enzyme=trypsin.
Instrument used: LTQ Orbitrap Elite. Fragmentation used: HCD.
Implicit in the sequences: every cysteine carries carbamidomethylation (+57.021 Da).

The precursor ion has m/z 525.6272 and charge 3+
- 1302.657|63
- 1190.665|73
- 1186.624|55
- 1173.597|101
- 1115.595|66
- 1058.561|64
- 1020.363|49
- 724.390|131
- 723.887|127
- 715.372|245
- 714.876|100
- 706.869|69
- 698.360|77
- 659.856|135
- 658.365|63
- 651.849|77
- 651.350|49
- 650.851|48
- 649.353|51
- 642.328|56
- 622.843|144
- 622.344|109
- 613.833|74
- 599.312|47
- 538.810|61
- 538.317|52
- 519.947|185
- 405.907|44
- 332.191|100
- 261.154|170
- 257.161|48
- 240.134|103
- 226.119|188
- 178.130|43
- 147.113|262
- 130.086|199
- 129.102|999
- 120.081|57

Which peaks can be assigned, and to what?
147.113 -> y1; 261.154 -> y2; 332.191 -> y3; 538.317 -> y9^2; 1190.665 -> y10; 659.856 -> y11^2; 723.887 -> y12^2; 257.161 -> b2; 599.312 -> b5; 622.344 -> b10^2; 714.876 -> b12^2; 129.102 -> y1-H2O; 130.086 -> y1-NH3; 650.851 -> y11-H2O^2; 651.350 -> y11-NH3^2; 715.372 -> y12-NH3^2; 240.134 -> b2-NH3; 120.081 -> b2-H2O^2; 613.833 -> b10-NH3^2; 649.353 -> b11-NH3^2; 519.947 -> precursor-NH3^3; 622.843 -> b10^2 13C; 651.849 -> y11-NH3^2 13C; 724.390 -> y12^2 13C

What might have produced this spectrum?
KQQDVVRFLEANK
Confidence: 99%

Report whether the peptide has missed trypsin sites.
2 left uncut: after K1 and R7.

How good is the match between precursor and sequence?
The theoretical value, m/z 525.6265, yields a relative error of +1.4 ppm.

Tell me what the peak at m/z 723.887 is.
Ion y12^2 is the peak at m/z 723.887: the last 12 residues (QQDVVRFLEANK), charge 2+.

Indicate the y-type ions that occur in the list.
y1, y2, y3, y9, y10, y11 and y12.